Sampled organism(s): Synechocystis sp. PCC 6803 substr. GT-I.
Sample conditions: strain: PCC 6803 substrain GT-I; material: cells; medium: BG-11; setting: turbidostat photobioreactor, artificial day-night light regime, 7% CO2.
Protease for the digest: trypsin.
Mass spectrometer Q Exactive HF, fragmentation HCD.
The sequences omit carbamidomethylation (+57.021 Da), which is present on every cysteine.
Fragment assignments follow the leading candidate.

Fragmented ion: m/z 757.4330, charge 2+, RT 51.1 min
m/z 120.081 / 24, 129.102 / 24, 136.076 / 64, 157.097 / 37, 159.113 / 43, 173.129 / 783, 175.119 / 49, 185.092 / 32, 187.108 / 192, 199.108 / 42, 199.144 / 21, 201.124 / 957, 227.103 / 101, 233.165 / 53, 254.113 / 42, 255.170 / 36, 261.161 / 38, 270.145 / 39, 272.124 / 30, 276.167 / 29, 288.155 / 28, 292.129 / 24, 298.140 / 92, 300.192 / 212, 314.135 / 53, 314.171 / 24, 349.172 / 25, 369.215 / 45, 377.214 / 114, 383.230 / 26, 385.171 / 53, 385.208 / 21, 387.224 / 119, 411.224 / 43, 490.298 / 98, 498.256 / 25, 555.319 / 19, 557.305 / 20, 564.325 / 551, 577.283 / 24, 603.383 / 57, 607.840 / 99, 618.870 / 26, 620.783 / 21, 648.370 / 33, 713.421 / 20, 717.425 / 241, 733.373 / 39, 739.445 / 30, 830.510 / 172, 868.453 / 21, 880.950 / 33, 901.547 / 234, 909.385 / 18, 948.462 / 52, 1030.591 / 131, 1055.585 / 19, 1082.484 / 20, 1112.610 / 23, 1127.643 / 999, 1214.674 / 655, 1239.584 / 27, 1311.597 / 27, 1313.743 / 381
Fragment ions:
* 175.119 = y1+
* 276.167 = y2+
* 377.214 = y3+
* 490.298 = y4+
* 603.383 = y5+
* 717.425 = y6+
* 830.510 = y7+
* 901.547 = y8+
* 1030.591 = y9+
* 1127.643 = y10+
* 564.325 = y10++
* 1214.674 = y11+
* 607.840 = y11++
* 1313.743 = y12+
* 201.124 = b2+
* 300.192 = b3+
* 387.224 = b4+
* 555.319 = y10-H2O++
* 648.370 = y12-H2O++
* 369.215 = b4-H2O+
* 173.129 = a2+
* 157.097 = internal SP-CO
* 159.113 = internal VS-CO
* 185.092 = internal SP
* 187.108 = internal VS
* 199.108 = internal PE-CO
* 199.144 = internal VV
* 227.103 = internal PE
* 298.140 = internal PEA
* 314.135 = internal SPE
* 314.171 = internal EAI
* 383.230 = internal VVSP
* 385.171 = internal SPEA
* 411.224 = internal PEAI
ID: TVVSPEAINLLTTR
Probability: 0.99
Next best: -
Formula: C66H116N18O22
Bond coverage: 12 of 13
Protein match: Gamma-glutamyl phosphate reductase 1 (proA1, P54902)
Protein positions: 174-187
Likely co-fragmented peptide: FLVNEVQTVYQSQGVDISDK/3 at m/z 757.05, with b2+ 261.161, y3+ 349.172, y5+ 577.283, y7+ 733.373, y9+ 948.462, y11+ 1239.584